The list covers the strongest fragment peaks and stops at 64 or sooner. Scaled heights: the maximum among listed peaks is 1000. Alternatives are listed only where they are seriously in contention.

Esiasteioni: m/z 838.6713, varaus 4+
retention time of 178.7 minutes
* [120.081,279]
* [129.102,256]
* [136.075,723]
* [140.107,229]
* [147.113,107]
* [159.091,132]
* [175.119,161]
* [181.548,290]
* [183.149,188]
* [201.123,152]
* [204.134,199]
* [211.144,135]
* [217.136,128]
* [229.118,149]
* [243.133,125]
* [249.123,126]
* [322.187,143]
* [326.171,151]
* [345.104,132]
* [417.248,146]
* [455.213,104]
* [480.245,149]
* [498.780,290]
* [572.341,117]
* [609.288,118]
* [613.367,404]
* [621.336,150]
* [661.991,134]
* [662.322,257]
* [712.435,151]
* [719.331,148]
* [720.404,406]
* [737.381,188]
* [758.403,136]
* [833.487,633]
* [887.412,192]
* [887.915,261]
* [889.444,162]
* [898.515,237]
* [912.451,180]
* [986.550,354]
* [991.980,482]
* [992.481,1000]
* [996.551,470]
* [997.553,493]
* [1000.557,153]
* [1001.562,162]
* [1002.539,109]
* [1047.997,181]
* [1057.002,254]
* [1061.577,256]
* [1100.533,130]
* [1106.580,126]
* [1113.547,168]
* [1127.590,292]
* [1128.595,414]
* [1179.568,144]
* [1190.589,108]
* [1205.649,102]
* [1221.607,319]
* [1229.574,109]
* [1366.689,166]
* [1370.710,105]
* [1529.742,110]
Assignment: K(prop)HGLEVIYMIEPIDEYC(cam)VQQLKEFEGK
Estimated confidence: highly likely
Mods: propionylation on K1 and carbamidomethylation on C17
Molecular formula: C152H235N35O46S2
Intensity explained: 48%
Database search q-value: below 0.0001
Source protein: Heat shock protein HSP 90-alpha (HSP90AA1, P07900)
Organism: Homo sapiens
Observed mass: 3350.656 Da
Residues the ladder does not order: K1-H2, G3-E5, I10-E11, P12-C17, Q19-L21, F24-E25
Fragment assignments: {"120.081": "immonium F", "129.102": "y1-H2O+", "136.075": "immonium Y", "147.113": "y1+", "204.134": "y2+", "322.187": "b2+", "326.171": "internal PID", "417.248": "b7++", "455.213": "internal EPID", "480.245": "y4+", "498.780": "b8++", "609.288": "y5+", "621.336": "b5+", "720.404": "b6+", "737.381": "y6+", "833.487": "b7+", "991.980": "y16++", "992.481": "y16++ isotope", "996.551": "b8+", "997.553": "b8+ isotope", "1106.580": "y9+", "1127.590": "b9+", "1205.649": "y10+"}

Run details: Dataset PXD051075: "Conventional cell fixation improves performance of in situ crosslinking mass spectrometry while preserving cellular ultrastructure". The study's record names Escherichia coli and Homo sapiens. Recorded for this sample: strain: A549; material: cells; treatment: no fixation; dose: 1 mM labeling reagent; time: 30 min labeling; medium: Ham's F-12K with 10% FBS. Peptides were generated by digestion with trypsin. For these measurements the instrument was Orbitrap Eclipse and fragmentation was done by HCD.